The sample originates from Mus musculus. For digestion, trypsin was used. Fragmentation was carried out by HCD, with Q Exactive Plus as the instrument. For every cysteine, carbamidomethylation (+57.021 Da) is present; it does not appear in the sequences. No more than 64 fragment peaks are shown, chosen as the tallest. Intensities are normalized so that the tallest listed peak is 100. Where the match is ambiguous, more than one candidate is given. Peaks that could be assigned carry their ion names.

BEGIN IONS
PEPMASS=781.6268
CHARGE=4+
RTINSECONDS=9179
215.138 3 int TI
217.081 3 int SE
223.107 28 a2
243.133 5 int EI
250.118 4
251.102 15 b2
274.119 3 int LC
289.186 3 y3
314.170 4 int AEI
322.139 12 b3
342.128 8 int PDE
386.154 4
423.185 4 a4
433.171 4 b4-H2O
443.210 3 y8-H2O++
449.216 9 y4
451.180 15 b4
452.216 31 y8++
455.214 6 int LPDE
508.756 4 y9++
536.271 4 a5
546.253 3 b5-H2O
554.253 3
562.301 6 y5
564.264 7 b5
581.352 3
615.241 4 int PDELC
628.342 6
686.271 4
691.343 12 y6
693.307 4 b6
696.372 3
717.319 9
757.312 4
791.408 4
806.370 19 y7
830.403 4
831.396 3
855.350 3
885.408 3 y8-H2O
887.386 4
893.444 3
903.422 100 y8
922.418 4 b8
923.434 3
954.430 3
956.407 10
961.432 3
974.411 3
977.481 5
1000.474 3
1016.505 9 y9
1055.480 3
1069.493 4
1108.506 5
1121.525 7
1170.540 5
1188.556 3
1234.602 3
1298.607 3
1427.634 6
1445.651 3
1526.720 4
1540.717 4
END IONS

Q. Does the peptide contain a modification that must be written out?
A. None.

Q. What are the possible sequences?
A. SYAEIEQTITLDHSEGFSVLPDELCAAK [99%]

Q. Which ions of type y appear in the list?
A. y3, y4, y5, y6, y7, y8 and y9.

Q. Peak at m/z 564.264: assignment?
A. That's b5 at m/z 564.264, in other words the first 5 residues (SYAEI), charge 1+.